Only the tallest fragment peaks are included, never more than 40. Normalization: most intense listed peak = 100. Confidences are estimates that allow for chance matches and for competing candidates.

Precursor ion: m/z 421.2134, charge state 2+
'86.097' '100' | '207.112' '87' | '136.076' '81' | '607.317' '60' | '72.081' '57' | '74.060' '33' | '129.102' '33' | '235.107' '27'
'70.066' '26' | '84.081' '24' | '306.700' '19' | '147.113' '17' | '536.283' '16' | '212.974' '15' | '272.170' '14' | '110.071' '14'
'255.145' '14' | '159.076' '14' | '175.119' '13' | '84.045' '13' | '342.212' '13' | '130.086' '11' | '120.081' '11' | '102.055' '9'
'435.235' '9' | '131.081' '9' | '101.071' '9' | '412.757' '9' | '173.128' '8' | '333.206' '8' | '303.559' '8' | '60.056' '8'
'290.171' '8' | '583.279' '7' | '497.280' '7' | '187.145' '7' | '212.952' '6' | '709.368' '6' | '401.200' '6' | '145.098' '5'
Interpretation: AYATYPR (secure)
Modifications: none; Molecular formula: C39H56N10O11; Theoretical neutral mass: 840.4130 Da; Precursor error: -0.9 ppm; Bond coverage: 5 of 6; Source protein: ATP-dependent RNA helicase (DDX31, A0AAA9RRF7); Observed mass: 840.412 Da
Fragment assignments:
Imm-P 70.066
Imm-T 74.060
Imm-Y 136.076
y1 175.119
a2 207.112
b2 235.107
y2-NH3 255.145
y2 272.170
y3 435.235
y4 536.283
y5 607.317

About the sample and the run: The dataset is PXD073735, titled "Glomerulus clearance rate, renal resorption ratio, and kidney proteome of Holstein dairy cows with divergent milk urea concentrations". Species sampled: Bos taurus. Recorded for this sample: strain: German Holstein; material: kidney cortex and medulla; medium: total mixed ration, 15% crude protein. Protease for the digest: trypsin. Acquisition instrument: Q Exactive HF.